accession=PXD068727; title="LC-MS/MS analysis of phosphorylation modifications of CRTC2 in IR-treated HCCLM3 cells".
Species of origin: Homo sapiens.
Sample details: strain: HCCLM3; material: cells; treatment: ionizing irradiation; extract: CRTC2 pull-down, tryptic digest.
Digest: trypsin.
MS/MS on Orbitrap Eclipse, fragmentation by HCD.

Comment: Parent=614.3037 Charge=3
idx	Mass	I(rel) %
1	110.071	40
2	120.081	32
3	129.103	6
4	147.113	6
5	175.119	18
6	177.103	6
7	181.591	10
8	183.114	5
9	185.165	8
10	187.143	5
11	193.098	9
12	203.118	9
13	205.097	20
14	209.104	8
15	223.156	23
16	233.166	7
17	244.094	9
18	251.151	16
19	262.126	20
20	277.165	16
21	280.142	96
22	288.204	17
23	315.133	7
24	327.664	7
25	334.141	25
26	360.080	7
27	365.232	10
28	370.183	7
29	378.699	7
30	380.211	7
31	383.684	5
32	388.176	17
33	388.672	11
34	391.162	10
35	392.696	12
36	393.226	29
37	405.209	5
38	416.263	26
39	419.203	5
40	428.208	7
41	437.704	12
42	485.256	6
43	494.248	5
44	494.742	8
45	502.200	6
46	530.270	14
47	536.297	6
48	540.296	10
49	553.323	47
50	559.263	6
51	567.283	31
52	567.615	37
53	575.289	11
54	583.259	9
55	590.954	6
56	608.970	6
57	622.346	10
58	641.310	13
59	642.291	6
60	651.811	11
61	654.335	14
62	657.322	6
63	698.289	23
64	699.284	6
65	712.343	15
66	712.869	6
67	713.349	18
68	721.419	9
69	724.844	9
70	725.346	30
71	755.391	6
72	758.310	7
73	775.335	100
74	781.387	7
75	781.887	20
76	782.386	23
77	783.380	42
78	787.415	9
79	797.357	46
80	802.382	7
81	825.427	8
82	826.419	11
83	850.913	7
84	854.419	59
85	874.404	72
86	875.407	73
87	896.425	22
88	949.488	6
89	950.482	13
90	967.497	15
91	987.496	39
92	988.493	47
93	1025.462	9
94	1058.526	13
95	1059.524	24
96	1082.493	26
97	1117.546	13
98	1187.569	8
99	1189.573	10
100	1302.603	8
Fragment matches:
| m/z | ion |
|---|---|
| 175.119 | y1 |
| 288.204 | y2 |
| 416.263 | y3 |
| 553.323 | y4 |
| 277.165 | y4(2+) |
| 775.335 | y5 |
| 388.176 | y5(2+) |
| 874.404 | y6 |
| 437.704 | y6(2+) |
| 987.496 | y7 |
| 494.248 | y7(2+) |
| 1058.526 | y8 |
| 1187.569 | y9 |
| 724.844 | y11(2+) |
| 781.387 | y12(2+) |
| 280.142 | b3 |
| 393.226 | b4 |
| 540.296 | b5 |
| 654.335 | b6 |
| 783.380 | b7 |
| 854.419 | b8 |
| 967.497 | b9 |
| 536.297 | y4-NH3 |
| 758.310 | y5-NH3 |
| 383.684 | b7-NH3(2+) |
| 419.203 | b8-NH3(2+) |
| 949.488 | b9-H2O |
| 950.482 | b9-NH3 |
| 365.232 | a4 |
| 755.391 | a7 |
| 826.419 | a8 |
| 209.104 | int. AH |
| 223.156 | int. HI-CO |
| 244.094 | int. NE |
| 251.151 | int. HI |
| 315.133 | int. NEA |
| 360.080 | int. C(cys)H |
| 391.162 | int. FNE |
| 110.071 | imm. H |
| 120.081 | imm. F |
| 875.407 | y6+i |
| 988.493 | y7+i |
ID: AAHIFNEALVC(cys)HQIR
Est. probability: 90%
Mods: cysteinylation on C11; Formula: C79H125N25O22S2; Calculated mass: 1839.8872 Da; Error: +1.1 ppm; Explained intensity: 58%; Taxon: Homo sapiens; Residues whose order the peaks leave open: A1-H3